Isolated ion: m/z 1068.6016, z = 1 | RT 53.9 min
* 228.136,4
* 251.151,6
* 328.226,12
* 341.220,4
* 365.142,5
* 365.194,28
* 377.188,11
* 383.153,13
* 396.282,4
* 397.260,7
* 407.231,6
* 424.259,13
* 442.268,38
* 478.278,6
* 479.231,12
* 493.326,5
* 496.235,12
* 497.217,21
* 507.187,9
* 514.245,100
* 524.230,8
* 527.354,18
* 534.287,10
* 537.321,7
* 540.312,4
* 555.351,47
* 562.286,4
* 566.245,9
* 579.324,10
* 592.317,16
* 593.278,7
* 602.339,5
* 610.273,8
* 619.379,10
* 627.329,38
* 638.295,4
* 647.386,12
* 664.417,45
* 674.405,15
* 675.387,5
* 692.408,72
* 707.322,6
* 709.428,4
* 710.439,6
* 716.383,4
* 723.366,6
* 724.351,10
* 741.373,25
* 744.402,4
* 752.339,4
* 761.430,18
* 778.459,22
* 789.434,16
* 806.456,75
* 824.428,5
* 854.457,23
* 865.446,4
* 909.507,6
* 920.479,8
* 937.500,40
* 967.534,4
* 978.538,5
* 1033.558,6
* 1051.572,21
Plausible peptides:
1. TLLNLHNMI, 0.99
Formula: C47H81N13O13S
Monoisotopic mass: 1067.5798 Da
Mass error: +13.6 ppm
Share of listed intensity explained: 78%
Bond coverage: 8 of 8
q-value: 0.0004
From protein: Amino acid transporter heavy chain SLC3A1 (SLC3A1, Q07837)
Protein positions: 603-611
Species: Homo sapiens
Observed mass: 1067.594 Da
Ion assignments: {"LN internal": 228.14, "LH internal": 251.15, "b3+": 328.23, "LLN internal": 341.22, "NLH internal": 365.19, "y3+": 377.19, "HNM internal": 383.15, "b4-H2O+": 424.26, "b4+": 442.27, "LNLH internal": 478.28, "NLHN internal": 479.23, "y4-H2O+": 496.24, "y4-NH3+": 497.22, "y4+": 514.25, "a5+": 527.35, "b5+": 555.35, "y5+": 627.33, "a6+": 664.42, "b6-H2O+": 674.41, "b6-NH3+": 675.39, "b6+": 692.41, "y6-NH3+": 724.35, "y6+": 741.37, "a7+": 778.46, "b7-NH3+": 789.43, "b7+": 806.46, "y7+": 854.46, "a8+": 909.51, "b8-NH3+": 920.48, "b8+": 937.50, "y8+": 967.53, "parent-NH3+": 1051.57}

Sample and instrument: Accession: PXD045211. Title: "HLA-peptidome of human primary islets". Sampled organism(s): Homo sapiens. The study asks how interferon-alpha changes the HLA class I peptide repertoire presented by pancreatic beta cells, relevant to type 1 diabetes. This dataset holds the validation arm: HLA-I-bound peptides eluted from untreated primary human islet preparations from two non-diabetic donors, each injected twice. The sample: material: pancreatic islets; clinical group: non-diabetic donor; treatment: none (untreated); extract: HLA class I-bound peptides (W6/32 immunoprecipitation). Protease treatment was omitted before the peptides were measured. The data come from timsTOF SCP.